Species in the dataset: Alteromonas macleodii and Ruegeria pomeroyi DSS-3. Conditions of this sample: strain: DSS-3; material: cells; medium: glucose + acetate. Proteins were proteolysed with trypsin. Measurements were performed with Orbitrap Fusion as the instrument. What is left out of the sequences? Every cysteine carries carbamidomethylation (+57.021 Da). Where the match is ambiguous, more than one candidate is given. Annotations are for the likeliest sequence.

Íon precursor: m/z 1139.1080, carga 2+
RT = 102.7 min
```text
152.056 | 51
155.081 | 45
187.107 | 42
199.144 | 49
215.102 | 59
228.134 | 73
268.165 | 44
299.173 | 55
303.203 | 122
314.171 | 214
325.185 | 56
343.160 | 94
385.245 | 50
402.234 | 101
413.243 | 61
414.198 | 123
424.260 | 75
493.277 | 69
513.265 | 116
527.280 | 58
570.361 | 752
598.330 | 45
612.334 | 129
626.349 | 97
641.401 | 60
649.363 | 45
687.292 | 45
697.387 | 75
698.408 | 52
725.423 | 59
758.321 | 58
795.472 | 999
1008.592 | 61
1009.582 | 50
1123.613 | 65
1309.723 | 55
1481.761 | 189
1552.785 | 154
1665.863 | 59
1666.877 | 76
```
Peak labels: 155.081 (int(PG)), 187.107 (int(SV)), 199.144 (b2), 215.102 (int(VD)), 228.134 (int(VQ)), 268.165 (int(PGI)), 299.173 (int(VQA)), 303.203 (y3), 314.171 (b3), 325.185 (int(VPGA)), 343.160 (int(DVQ)), 385.245 (a4), 413.243 (b4), 414.198 (int(DVQA)), 493.277 (int(PGAPGI)), 570.361 (y6), 612.334 (b6), 641.401 (y7), 698.408 (y8), 725.423 (b7), 795.472 (y9), 1008.592 (y11), 1123.613 (y12), 1309.723 (y14), 1481.761 (y16), 1552.785 (y17), 1665.863 (y18), 1666.877 (y18 iso1)
Ranking:
- VVDVQALAGDSVDNVPGAPGIGVK - very high, 99%
PTMs: none; Calculated mass: 2276.2012 Da; Mass error: +0.1 ppm; Protein: DNA polymerase I (polA, Q5LLS7); Species: Ruegeria pomeroyi; Precursor neutral mass: 2276.201 Da; Residues the ladder does not order: Q5-A6, G9-D10, S11-V12, N14-V15, P19-I21, G22-K24